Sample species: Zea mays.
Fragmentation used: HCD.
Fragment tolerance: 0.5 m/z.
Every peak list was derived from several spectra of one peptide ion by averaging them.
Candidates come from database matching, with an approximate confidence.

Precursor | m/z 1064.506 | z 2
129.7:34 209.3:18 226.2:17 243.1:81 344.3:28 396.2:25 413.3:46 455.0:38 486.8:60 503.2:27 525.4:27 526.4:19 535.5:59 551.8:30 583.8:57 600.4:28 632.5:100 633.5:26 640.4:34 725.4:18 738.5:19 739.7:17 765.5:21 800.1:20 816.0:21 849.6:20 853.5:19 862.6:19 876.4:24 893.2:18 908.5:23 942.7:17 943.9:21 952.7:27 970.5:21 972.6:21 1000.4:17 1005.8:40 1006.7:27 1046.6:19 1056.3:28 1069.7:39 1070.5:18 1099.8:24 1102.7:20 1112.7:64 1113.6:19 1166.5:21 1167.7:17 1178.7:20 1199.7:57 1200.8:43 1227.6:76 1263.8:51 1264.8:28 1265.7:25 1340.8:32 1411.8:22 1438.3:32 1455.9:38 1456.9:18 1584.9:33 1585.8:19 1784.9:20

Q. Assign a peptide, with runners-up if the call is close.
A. NQTSLEDIDSTANVDSYKK (99%)

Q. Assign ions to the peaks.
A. 226.2: b2-NH3 | 243.1: b2 | 344.3: b3 | 413.3: b4-H2O | 525.4: y4 | 640.4: y5 | 849.6: y15^2 | 853.5: y7 | 893.2: y16^2 | 943.9: y17^2 | 1112.7: y10 | 1113.6: y10 isotope | 1227.6: y11 | 1340.8: y12 | 1455.9: y13 | 1456.9: y13 isotope | 1584.9: y14 | 1784.9: y16

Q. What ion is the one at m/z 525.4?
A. Assignment for m/z 525.4: y4, i.e. the last 4 residues (SYKK), charge 1+.

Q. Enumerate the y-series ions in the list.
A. y4, y5, y7, y10, y11, y12, y13, y14, y15, y16 and y17.

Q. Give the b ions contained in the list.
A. b2 and b3.